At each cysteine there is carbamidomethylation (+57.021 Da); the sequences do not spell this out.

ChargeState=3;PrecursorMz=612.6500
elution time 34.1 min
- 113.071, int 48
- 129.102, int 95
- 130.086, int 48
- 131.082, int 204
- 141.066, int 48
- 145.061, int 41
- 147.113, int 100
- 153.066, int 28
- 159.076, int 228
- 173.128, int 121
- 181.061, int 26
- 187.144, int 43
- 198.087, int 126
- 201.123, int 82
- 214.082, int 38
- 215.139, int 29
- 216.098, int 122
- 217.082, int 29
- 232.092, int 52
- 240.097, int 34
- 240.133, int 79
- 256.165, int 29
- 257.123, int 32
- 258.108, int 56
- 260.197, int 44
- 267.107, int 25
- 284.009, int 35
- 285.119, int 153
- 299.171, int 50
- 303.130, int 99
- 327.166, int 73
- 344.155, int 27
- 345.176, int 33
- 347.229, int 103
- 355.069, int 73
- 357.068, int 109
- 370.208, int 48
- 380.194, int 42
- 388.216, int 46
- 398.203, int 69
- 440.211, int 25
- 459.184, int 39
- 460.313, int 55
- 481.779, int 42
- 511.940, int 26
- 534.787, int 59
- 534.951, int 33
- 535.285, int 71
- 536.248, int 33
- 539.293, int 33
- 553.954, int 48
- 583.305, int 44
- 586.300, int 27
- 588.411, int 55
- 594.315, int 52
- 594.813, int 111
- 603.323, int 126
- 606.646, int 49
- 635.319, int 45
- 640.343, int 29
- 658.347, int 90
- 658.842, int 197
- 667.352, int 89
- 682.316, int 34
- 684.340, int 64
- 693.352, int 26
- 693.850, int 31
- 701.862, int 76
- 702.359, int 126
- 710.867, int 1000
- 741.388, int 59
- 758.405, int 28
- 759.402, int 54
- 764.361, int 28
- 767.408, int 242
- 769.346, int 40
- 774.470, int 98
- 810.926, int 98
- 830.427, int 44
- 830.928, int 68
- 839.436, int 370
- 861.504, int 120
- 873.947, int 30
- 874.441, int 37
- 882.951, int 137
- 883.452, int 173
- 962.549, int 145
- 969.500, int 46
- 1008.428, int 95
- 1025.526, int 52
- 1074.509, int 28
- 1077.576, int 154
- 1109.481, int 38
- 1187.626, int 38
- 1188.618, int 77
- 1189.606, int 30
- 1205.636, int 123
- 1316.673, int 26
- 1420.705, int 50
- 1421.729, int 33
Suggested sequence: ASGSISQQDTSGEKLSLK (99%)
Bonds covered: 16 of 17
Source protein: Zinc finger protein 556 (ZNF556, Q9HAH1)
Organism: Homo sapiens
Identified fragments: y1-H2O at 129.102; y1-NH3 at 130.086; a2 at 131.082; b2-H2O at 141.066; int. SG at 145.061; y1 at 147.113; b2 at 159.076; int. SI-CO at 173.128; b3-H2O at 198.087; int. SI at 201.123; int. SGS-H2O at 214.082; b3 at 216.098; int. DT at 217.082; int. SGS at 232.092; int. QQ at 257.123; y2 at 260.197; b4-H2O at 285.119; b4 at 303.130; int. SQQ at 344.155; int. SGSI at 345.176; y3 at 347.229; b5-H2O at 398.203; int. SQQD at 459.184; y4 at 460.313; y9++ at 481.779; y10++ at 539.293; y5 at 588.411; y11-H2O++ at 594.315; y11-NH3++ at 594.813; y11++ at 603.323; p-H2O+++ at 606.646; y12-H2O++ at 658.347; y12-NH3++ at 658.842; y12++ at 667.352; y13-H2O++ at 701.862; y13-NH3++ at 702.359; y13++ at 710.867; y14-H2O++ at 758.405; y14++ at 767.408; y7 at 774.470; y15++ at 810.926; y16-H2O++ at 830.427; y16-NH3++ at 830.928; y16++ at 839.436; y8 at 861.504; y17-H2O++ at 873.947; y17-NH3++ at 874.441; y17++ at 882.951; y17++ iso1 at 883.452; y9 at 962.549; y10 at 1077.576; y11-H2O at 1187.626; y11-NH3 at 1188.618; y11 at 1205.636; y12-NH3 at 1316.673

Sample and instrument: This one is from Homo sapiens. Digest: trypsin. Fragmentation: HCD.